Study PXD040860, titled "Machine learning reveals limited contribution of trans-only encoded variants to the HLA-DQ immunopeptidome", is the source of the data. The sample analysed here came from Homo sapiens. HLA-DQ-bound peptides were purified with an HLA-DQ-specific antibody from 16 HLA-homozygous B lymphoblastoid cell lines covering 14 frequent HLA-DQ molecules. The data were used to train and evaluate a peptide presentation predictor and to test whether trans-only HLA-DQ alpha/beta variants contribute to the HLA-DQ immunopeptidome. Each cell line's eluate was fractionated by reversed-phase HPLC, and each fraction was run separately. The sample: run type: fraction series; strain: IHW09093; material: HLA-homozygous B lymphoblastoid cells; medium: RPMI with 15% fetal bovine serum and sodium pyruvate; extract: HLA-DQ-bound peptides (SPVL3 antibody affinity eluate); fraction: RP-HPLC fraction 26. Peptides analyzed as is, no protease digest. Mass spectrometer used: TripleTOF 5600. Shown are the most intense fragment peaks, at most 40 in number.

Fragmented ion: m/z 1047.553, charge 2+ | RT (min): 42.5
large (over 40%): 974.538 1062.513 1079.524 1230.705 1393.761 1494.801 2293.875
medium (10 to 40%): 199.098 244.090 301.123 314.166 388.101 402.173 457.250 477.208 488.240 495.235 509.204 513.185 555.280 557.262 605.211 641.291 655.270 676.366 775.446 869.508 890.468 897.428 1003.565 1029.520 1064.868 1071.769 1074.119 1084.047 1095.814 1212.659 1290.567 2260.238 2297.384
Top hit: DGLNSLTYQVLDVQRYPL (90%)
Organism: Homo sapiens
Stretches of unproven order: D1-L6, Q9-V10, Q14-L18
Ion assignments: y_5 = 676.366 | y_6 = 775.446 | y_7 = 890.468 | y_8 = 1003.565 | y_10-H2O = 1212.659 | y_10 = 1230.705 | y_11 = 1393.761 | y_12 = 1494.801